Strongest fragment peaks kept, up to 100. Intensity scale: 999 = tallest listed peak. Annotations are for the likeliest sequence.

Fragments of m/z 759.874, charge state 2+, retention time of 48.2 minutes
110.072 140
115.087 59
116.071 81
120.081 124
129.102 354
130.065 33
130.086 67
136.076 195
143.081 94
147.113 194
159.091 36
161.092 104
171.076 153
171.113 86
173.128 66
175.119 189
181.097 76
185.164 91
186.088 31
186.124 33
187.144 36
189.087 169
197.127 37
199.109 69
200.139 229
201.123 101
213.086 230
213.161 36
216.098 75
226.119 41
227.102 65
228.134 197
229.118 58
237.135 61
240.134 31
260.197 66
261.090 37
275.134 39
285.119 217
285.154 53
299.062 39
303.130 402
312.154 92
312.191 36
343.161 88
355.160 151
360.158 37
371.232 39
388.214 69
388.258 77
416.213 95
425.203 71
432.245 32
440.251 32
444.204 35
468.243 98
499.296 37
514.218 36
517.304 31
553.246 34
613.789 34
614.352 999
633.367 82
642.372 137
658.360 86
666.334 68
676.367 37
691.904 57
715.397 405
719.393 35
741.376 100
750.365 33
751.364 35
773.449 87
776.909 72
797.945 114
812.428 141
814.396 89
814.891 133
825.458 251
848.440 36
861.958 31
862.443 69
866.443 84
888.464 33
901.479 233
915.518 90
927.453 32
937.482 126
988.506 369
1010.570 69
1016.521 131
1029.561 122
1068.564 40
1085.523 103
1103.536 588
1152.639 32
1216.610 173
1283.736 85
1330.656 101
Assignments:
y1 +K	147.113
y2 +L	260.197
y3 +Q	388.258
y4 +E	517.304
y5 +P	614.352
y6 +T	715.397
y7 +W	901.479
y8 +S	988.506
y9 +D	1103.536
y10 +L	1216.610
y11 +N	1330.656
b2 +ST	189.087
b3 +N	303.130
b4 +L	416.213
y1-H2O	129.102
y1-NH3	130.086
y3-NH3	371.232
y9-H2O	1085.523
b2-H2O	171.076
b3-H2O	285.119
b5-NH3	514.218
a2	161.092
a3	275.134
precursor-NH3++	751.364
internal TP-CO	171.113
internal TP-H2O	181.097
internal TP	199.109
internal NL-CO	200.139
internal LD-CO	201.123
internal TN	216.098
internal PE	227.102
internal NL	228.134
internal LD	229.118
internal NLD	343.161
internal PEQ	355.160
internal PEQL	468.243
W immonium	159.091
Likeliest peptide: STNLDSWTPEQLK
Conf.: almost certain
Close rivals: none found
PTMs: none | Molecular formula: C66H103N17O24 | Explained intensity: 57% | Backbone bonds with an ion: 11 of 12 | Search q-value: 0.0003 | Precursor neutral mass: 1517.733 Da

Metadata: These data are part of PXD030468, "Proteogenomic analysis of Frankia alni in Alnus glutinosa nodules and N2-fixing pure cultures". Proteogenomic comparison of the nitrogen-fixing actinobacterium Frankia alni in symbiosis (Alnus glutinosa root nodules, 21 days after inoculation) with nitrogen-replete pure cultures grown on propionate and ammonium. Proteins were quantified by spectral counting to find those more or less abundant in nodules. Conditions of this sample: organism: Frankia alni; strain: ACN14a. The peptides come from proteins digested with trypsin. Instrument | Q Exactive HF.